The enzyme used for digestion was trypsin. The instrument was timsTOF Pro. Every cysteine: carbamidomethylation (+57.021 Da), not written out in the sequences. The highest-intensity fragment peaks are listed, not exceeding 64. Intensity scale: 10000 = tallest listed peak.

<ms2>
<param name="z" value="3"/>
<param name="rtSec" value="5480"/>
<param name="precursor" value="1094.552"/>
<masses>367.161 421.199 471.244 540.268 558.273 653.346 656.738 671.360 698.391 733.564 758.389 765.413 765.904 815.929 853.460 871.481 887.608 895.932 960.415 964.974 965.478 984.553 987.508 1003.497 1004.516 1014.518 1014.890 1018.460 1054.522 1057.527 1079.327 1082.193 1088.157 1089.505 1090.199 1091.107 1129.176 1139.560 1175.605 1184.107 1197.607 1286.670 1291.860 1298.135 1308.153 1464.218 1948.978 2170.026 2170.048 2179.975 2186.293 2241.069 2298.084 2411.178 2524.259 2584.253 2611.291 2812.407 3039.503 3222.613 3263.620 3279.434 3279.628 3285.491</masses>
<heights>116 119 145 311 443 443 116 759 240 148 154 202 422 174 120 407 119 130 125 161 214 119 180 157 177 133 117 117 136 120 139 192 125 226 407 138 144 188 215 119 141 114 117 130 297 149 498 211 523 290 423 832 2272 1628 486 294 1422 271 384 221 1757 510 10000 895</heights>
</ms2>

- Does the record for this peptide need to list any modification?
  Negative.

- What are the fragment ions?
  698.391 y5, 1175.605 y10, 765.413 y14^2, 815.929 y15^2 +T, 895.932 y16^2 +C, 2170.048 y20, 2241.069 y21 +A, 2298.084 y22 +G, 2411.178 y23 +L, 2524.259 y24 +L, 2611.291 y25 +S, 3039.503 y29, 471.244 b4, 558.273 b5 +S, 671.360 b6 +I, 758.389 b7 +S, 871.481 b8 +L, 984.553 b9 +L, 1948.978 b19, 1003.497 b20^2 +G, 2584.253 b26, 1057.527 y9-17, 540.268 b5-18, 653.346 b6-18, 853.460 b8-18, 1139.560 b23-17^2

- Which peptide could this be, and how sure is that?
  LELDSISLLGANGAHCTPVGTTSAFAIYQFK
Confidence in the match: near certain, 99%

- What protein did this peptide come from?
  Zona pellucida sperm-binding protein 4 (Q9I9M8, Oncorhynchus mykiss), residues 266 to 296 (shared; other genes: 4).

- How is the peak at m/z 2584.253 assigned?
  At m/z 2584.253 the ion is b26, which denotes the first 26 residues (LELDSISLLGANGAHCTPVGTTSAFA), charge 1+.